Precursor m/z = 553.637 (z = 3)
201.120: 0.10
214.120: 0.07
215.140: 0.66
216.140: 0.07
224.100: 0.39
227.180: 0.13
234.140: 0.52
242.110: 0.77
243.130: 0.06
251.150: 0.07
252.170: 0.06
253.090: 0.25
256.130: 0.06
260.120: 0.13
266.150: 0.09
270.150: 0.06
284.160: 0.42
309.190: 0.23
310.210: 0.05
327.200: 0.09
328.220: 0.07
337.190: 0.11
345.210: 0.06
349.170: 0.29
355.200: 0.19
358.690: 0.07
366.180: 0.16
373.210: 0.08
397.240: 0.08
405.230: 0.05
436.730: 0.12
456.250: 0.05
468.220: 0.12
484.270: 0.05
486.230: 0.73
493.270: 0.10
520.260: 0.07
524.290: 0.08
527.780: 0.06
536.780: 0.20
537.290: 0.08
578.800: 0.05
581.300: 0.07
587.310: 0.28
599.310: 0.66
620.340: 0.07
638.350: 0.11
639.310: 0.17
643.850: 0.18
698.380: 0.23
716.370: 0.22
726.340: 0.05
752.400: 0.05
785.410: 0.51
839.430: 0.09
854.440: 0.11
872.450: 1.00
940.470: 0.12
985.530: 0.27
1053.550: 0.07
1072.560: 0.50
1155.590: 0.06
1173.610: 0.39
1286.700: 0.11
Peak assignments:
349.170	y3
486.230	y4
599.310	y5
698.380	y6
785.410	y7
872.450	y8
436.730	y8^2
985.530	y9
493.270	y9^2
1072.560	y10
536.780	y10^2
1173.610	y11
587.310	y11^2
1286.700	y12
643.850	y12^2
260.120	b3
373.210	b4
468.220	y4-H2O
581.300	y5-H2O
854.440	y8-H2O
484.270	y9-H2O^2
527.780	y10-H2O^2
1155.590	y11-H2O
578.800	y11-NH3^2
242.110	b3-H2O
355.200	b4-H2O
345.210	a4
215.140	internal TI
251.150	internal LH
310.210	internal TII-H2O
328.220	internal TII
Rank 1: GTTIITSLSSVLHDSK
Certainty: 0.99
Mods: none
Formula: C71H123N19O26
Cleavages seen: 11 of 15
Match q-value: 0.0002
Order not fixed by the main ion series: G1-T3, D14-K16

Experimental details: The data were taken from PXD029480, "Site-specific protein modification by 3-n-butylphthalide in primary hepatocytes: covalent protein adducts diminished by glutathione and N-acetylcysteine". Source organism: Rattus norvegicus. The protease here was trypsin. For these measurements the instrument was Q Exactive HF-X.